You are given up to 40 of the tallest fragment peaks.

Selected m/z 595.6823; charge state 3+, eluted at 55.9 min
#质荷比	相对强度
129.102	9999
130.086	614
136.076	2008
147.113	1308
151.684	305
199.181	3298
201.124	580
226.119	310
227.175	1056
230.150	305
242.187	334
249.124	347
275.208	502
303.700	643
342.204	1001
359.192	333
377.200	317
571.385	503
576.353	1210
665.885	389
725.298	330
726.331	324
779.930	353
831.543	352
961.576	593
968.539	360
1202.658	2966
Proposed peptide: LLDIKPSSNLQGMIKK, secure
Mods: none; Molecular formula: C79H141N21O23S; Precursor error: +1.2 ppm; Share of listed intensity explained: 76%; Measured neutral mass: 1784.025 Da; Residues whose order the peaks leave open: P6-N9, L10-Q11, G12-I14
Fragment matches: 129.102 is y1-H2O; 199.181 is a2; 1202.658 is y11; 147.113 is y1; 576.353 is y5; 227.175 is b2; 342.204 is b3; 130.086 is y1-NH3; 275.208 is y2; 665.885 is y12^2+; 968.539 is b9; 779.930 is y14^2+; 242.187 is int(IK)

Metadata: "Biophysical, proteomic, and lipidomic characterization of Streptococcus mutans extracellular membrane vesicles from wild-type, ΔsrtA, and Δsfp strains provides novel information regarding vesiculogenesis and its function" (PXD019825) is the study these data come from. Sample source (organism): Streptococcus mutans serotype C. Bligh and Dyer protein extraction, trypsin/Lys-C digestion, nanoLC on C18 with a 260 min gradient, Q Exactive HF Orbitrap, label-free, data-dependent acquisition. Recorded for this sample: material: cytoplasmic membrane; medium: Terleckyj defined medium; genotype: srtA deletion. Cleaved with trypsin. Instrument for these spectra: Q Exactive HF.